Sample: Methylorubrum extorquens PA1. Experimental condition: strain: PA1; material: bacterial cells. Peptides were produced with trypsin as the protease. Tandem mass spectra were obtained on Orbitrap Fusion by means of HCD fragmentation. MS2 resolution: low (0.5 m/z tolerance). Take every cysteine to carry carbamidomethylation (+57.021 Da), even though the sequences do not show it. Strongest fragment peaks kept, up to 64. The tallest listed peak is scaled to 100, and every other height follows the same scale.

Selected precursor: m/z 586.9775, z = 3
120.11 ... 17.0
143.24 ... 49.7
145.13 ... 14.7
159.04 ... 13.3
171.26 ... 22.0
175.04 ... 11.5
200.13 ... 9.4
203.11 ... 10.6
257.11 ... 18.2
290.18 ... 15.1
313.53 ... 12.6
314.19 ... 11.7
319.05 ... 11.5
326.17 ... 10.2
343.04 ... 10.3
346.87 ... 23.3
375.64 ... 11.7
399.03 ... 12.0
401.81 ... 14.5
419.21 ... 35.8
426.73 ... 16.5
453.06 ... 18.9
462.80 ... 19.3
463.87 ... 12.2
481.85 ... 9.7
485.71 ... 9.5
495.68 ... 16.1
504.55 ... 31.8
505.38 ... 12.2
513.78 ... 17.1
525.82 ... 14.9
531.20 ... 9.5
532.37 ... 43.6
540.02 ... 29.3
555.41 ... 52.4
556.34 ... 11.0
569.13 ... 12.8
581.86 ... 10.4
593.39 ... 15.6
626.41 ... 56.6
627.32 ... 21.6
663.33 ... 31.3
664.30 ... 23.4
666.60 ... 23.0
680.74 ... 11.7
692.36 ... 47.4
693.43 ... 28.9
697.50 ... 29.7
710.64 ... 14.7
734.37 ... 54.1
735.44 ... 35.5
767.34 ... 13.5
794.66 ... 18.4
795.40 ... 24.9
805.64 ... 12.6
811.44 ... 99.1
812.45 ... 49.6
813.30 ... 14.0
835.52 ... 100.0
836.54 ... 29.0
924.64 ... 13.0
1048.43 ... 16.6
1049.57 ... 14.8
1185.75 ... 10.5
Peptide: RLEGVAANITAMLEDR (prob. 99%)
Mods: none
Chemical formula: C73H127N23O25S
Mass error: +0.7 ppm
Share of listed intensity explained: 50%
What each peak is: y1 = 175.04, y2 = 290.18, y3 = 419.21, y4 = 532.37, y5 = 663.33, y6 = 734.37, y7 = 835.52, b3(2+) = 200.13, b5 = 555.41, b6 = 626.41, b7 = 697.50, b8 = 811.44, b9 = 924.64, b9(2+) = 462.80, b10-H2O(2+) = 504.55, b11-H2O(2+) = 540.02, b5+i = 556.34, b6+i = 627.32, b8+i = 812.45, y7+i = 836.54